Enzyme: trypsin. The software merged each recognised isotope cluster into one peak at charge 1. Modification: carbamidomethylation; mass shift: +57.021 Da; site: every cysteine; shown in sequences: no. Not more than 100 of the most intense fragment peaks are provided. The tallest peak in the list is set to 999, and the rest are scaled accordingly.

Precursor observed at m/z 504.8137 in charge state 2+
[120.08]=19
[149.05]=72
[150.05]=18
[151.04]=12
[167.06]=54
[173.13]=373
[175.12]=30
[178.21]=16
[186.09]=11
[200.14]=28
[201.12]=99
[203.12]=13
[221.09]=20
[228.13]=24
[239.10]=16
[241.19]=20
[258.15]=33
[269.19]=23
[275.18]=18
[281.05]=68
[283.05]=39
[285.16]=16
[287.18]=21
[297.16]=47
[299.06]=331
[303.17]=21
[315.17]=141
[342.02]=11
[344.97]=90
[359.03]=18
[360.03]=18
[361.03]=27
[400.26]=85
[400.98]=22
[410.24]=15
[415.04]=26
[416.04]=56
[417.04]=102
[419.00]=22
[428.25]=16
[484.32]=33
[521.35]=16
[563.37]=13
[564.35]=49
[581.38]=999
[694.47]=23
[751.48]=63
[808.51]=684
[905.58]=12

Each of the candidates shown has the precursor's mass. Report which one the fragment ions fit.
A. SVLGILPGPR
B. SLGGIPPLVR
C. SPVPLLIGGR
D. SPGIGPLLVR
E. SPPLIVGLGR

Answer: B (SLGGIPPLVR). Count the b and y ions that match: 1 for A, 10 for B, 1 for C, 1 for D and 1 for E.

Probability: 99%
Annotation: 173.13 a2 | 175.12 y1 | 201.12 b2 | 228.13 LGG internal | 258.15 b3 | 297.16 b4-H2O | 315.17 b4 | 400.26 a5 | 410.24 b5-H2O | 428.25 b5 | 484.32 y4 | 564.35 y5-NH3 | 581.38 y5 | 694.47 y6 | 751.48 y7 | 808.51 y8